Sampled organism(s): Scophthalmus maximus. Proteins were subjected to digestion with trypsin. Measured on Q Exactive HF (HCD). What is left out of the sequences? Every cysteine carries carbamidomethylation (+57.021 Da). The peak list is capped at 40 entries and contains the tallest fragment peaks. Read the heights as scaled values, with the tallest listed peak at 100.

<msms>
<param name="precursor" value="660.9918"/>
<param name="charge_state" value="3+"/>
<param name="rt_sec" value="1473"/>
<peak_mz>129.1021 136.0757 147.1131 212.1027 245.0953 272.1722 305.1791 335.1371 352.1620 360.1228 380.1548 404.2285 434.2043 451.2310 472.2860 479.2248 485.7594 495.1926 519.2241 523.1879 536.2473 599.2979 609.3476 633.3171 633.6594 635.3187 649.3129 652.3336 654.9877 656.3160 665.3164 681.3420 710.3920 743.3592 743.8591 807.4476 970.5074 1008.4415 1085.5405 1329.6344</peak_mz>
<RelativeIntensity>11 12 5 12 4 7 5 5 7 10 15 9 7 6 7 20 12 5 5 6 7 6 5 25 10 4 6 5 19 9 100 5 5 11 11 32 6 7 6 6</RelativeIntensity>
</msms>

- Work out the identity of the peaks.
  272.17 [y2 +PR]; 472.29 [y4 +TV]; 609.35 [y5 +H]; 305.18 [y5++]; 710.39 [y6 +T]; 807.45 [y7 +P]; 404.23 [y7++]; 970.51 [y8 +Y]; 485.76 [y8++]; 1085.54 [y9 +D]; 1329.63 [y11 +PM(+15.99)]; 665.32 [y11++]; 743.36 [y13++ +GV]; 599.30 [y16+++ +PNV]; 652.33 [b7]; 633.32 [y11-CH4SO++]; 656.32 [y11-H2O++]; 380.15 [b4-NH3]; 479.22 [b5-NH3]; 536.25 [b6-NH3]; 635.32 [b7-NH3]; 654.99 [precursor-H2O+++]; 212.10 [internal PN]; 245.10 [internal PM(+15.99)]; 360.12 [internal PM(+15.99)D]; 523.19 [internal PM(+15.99)DY]; 136.08 [immonium Y]; 743.86 [y13++ iso1]

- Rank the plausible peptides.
  QGPNVGVPM(+15.99)DYPTHTVPR
Confidence: 99%
Close rivals: none